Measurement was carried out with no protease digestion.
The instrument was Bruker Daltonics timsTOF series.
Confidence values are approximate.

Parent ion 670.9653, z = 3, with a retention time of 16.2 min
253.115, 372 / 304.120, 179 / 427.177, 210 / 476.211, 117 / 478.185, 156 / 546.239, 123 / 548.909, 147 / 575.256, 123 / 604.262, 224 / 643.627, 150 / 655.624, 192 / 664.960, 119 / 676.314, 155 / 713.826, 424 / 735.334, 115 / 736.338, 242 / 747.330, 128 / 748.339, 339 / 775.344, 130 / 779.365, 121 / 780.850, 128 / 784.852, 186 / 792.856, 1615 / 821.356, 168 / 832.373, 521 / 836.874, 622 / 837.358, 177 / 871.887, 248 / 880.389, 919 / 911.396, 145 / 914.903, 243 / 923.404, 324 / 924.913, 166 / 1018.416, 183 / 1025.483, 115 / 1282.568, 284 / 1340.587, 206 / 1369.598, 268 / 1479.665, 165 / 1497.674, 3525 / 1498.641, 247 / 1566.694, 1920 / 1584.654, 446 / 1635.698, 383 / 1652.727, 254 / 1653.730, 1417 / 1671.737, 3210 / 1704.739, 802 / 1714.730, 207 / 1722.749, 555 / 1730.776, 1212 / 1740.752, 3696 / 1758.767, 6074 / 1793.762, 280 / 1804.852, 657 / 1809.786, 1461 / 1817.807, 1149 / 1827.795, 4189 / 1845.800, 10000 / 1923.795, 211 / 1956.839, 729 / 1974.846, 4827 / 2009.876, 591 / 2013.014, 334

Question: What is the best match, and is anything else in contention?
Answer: SGGFGARDYRQSSGASSSSF
Probability correct: 99%
Other candidates: -

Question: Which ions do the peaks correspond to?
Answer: 253.12 [y2+]; 427.18 [y4+]; 1809.79 [y17+]; 1923.80 [y19+]; 748.34 [b8+]; 911.40 [b9+]; 1282.57 [b12+]; 1369.60 [b13+]; 713.83 [b14++]; 1497.67 [b15+]; 1584.65 [b16+]; 792.86 [b16++]; 1671.74 [b17+]; 1758.77 [b18+]; 1845.80 [b19+]; 923.40 [b19++]; 924.91 [y18-H2O++]; 676.31 [b13-H2O++]; 1479.67 [b15-H2O+]; 1566.69 [b16-H2O+]; 1653.73 [b17-H2O+]; 1740.75 [b18-H2O+]; 1827.80 [b19-H2O+]; 914.90 [b19-NH3++]; 1730.78 [a18+]; 1817.81 [a19+]; 664.96 [parent-H2O+++]

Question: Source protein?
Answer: ATP-dependent RNA helicase DDX3X (DDX3X, O00571), residues 594 to 613.

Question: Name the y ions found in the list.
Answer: y2, y4, y17 and y19.

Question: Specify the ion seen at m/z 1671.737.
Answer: Identity of m/z 1671.737: b17+ - the first 17 residues (SGGFGARDYRQSSGASS), charge 1+.